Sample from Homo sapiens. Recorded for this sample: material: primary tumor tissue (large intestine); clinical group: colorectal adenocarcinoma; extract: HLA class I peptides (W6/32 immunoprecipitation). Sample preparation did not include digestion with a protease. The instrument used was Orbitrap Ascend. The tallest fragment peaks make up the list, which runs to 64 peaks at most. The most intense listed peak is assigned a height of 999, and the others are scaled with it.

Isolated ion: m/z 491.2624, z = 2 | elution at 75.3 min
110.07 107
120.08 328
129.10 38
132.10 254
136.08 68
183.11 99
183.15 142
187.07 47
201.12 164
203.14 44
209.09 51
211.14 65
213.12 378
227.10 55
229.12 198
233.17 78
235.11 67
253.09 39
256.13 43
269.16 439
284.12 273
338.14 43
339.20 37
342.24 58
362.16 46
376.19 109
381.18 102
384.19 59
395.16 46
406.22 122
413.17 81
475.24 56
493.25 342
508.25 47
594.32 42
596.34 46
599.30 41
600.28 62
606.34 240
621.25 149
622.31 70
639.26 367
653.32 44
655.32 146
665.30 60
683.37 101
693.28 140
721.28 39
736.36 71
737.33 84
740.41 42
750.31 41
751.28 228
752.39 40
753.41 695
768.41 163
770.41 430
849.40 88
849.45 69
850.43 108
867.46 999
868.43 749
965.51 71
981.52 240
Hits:
  IDFLSHHL (confidence 99%)
Molecular formula: C46H68N12O12 | Theoretical neutral mass: 980.5080 Da | Error: +2.3 ppm | Intensity explained: 42% | Bonds covered: 7 of 7 | Species: Homo sapiens | Precursor neutral mass: 980.510 Da | Residues the ladder does not order: none
Marked peaks:
- 110.07: H immonium
- 120.08: F immonium
- 132.10: y(1)
- 201.12: a(2)
- 229.12: b(2)
- 269.16: y(2)
- 362.16: internal SHH
- 376.19: b(3)
- 406.22: y(3)
- 475.24: y(4)-H2O
- 493.25: y(4)
- 606.34: y(5)
- 753.41: y(6)
- 868.43: y(7)
- 981.52: precursor
Probably co-isolated: IPSSLVDHL, 2+, precursor 490.77. Ions: b(2) 211.14, y(3) 384.19, y(5) 596.34, y(6) 683.37, y(7) 770.41, b(8) 849.45, y(8) 867.46